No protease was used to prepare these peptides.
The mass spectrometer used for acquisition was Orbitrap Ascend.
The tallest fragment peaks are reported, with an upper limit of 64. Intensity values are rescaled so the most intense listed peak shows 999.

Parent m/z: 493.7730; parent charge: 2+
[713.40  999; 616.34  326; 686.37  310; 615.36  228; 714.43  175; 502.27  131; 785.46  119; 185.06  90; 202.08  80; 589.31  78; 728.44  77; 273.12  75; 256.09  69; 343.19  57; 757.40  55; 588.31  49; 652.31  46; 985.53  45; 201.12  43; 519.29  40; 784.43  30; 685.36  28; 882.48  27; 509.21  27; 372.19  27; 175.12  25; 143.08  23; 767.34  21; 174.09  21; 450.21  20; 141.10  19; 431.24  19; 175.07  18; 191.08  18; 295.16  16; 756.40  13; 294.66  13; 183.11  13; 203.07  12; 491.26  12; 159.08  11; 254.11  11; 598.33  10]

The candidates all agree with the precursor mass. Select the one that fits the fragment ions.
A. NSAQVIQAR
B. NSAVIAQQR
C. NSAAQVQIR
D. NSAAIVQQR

B, namely NSAVIAQQR. Series b and y, matched ions: 5 for A, 9 for B, 5 for C and 6 for D.

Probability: 99%
Peak labels: {"174.09": "a(2)", "175.12": "y(1)", "185.06": "b(2)-17", "202.08": "b(2)", "256.09": "b(3)-17", "273.12": "b(3)", "372.19": "b(4)", "431.24": "y(3)", "502.27": "y(4)", "598.33": "y(5)-17", "615.36": "y(5)", "714.43": "y(6)", "785.46": "y(7)"}
Probable co-eluting peptide: DSAPPSSVAR (2+, m/z 493.75): b(2) 203.07, y(5) 519.29, y(6) 616.34, y(7) 713.40, y(8) 784.43